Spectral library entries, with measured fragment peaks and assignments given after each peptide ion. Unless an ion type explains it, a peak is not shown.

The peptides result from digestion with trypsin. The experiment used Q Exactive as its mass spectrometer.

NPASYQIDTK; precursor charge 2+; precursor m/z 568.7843
101.071; 31 = immonium Q | 129.103; 100 = y1-H2O
130.087; 35 = y1-NH3 | 136.076; 74 = immonium Y
141.102; 27 = PA-CO internal | 147.113; 69 = y1
169.098; 21 = PA internal | 195.077; 50 = b2-NH3
212.103; 42 = b2 | 248.162; 76 = y2
266.114; 41 = b3-NH3 | 363.188; 36 = y3
379.163; 12 = SYQ internal | 476.272; 19 = y4
587.309; 13 = y5-NH3 | 767.388; 10 = y6
854.420; 27 = y7
Estimated confidence: 0.99

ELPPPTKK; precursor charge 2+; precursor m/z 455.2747
102.056; 6 = a1 | 129.103; 18 = y1-H2O
130.087; 5 = y1-NH3 | 147.113; 8 = y1
167.118; 3 = PP-CO internal | 195.114; 8 = PP internal
199.108; 3 = PT internal | 215.140; 59 = a2
225.125; 5 = b2-H2O | 230.150; 4 = TK internal
243.135; 5 = b2 | 275.208; 4 = y2
296.161; 1 = PPT internal | 327.204; 6 = PTK internal
376.256; 3 = y3 | 424.257; 12 = PPTK internal
473.309; 27 = y4 | 521.311; 6 = PPPTK internal
552.354; 15 = y5-H2O | 570.362; 100 = y5
649.405; 10 = y6-H2O | 667.416; 78 = y6
Estimated confidence: 0.99

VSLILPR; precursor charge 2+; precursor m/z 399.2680
158.093; 14 = y1-NH3 | 159.113; 26 = a2
169.097; 10 = b2-H2O | 175.120; 42 = y1
187.109; 22 = b2 | 255.146; 66 = y2-NH3
272.173; 37 = y2 | 282.182; 13 = b3-H2O
314.209; 12 = SLI internal | 368.231; 14 = y3-NH3
385.257; 52 = y3 | 498.342; 77 = y4
611.425; 56 = y5 | 698.458; 100 = y6
Estimated confidence: 0.99